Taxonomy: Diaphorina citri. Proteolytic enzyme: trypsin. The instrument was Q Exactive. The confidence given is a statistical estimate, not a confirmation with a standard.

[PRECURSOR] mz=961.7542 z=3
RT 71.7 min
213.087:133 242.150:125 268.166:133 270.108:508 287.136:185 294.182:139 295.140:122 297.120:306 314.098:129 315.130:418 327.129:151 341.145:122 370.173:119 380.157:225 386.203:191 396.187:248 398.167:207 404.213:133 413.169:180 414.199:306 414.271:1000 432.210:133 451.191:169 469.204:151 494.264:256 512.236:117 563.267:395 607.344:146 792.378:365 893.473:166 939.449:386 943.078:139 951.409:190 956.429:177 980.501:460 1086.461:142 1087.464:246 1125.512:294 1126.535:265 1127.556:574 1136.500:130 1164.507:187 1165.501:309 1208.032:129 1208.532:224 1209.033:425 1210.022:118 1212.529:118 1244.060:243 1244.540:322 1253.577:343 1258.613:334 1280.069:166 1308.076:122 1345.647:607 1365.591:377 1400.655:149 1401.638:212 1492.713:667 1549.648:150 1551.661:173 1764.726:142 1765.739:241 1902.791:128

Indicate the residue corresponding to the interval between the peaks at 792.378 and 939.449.
The difference is 147.071, which corresponds to phenylalanine (F), residue mass 147.068.

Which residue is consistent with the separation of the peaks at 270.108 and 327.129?
Spacing 57.021 -> glycine (G), residue mass 57.021.

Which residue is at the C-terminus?
Lysine (K)

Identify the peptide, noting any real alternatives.
GPN[Deamidated]GAASGVAAQHSQC[Methylthio]FGAWFTQC[Methylthio]PGLK
Match probability: 95%

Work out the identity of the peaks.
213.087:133[?] 242.150:125[VAA internal] 268.166:133[PGL internal] 270.108:508[b(3)] 287.136:185[GAAS internal] 294.182:139[?] 295.140:122[?] 297.120:306[?] 314.098:129[?] 315.130:418[N[Deamidated]GAA internal] 327.129:151[b(4)] 341.145:122[PN[Deamidated]GA internal] 370.173:119[a(5)] 380.157:225[b(5)-H2O] 386.203:191[?] 396.187:248[?] 398.167:207[b(5)] 404.213:133[?] 413.169:180[?] 414.199:306[?] 414.271:1000[y(4)] 432.210:133[?] 451.191:169[b(6)-H2O] 469.204:151[b(6)] 494.264:256[?] 512.236:117[?] 563.267:395[y(5)] 607.344:146[?] 792.378:365[y(7)] 893.473:166[?] 939.449:386[y(8)] 943.078:139[?] 951.409:190[y(16)^2+] 956.429:177[?] 980.501:460[?] 1086.461:142[y(19)^2+] 1087.464:246[?] 1125.512:294[y(9)] 1126.535:265[?] 1127.556:574[?] 1136.500:130[?] 1164.507:187[y(21)^2+] 1165.501:309[?] 1208.032:129[y(22)^2+] 1208.532:224[y(22)^2+ 13C] 1209.033:425[y(22)^2+ 13C2] 1210.022:118[?] 1212.529:118[?] 1244.060:243[?] 1244.540:322[?] 1253.577:343[y(11)] 1258.613:334[?] 1280.069:166[?] 1308.076:122[?] 1345.647:607[?] 1365.591:377[?] 1400.655:149[y(12)] 1401.638:212[?] 1492.713:667[?] 1549.648:150[y(13)] 1551.661:173[?] 1764.726:142[y(15)] 1765.739:241[y(15) 13C] 1902.791:128[?]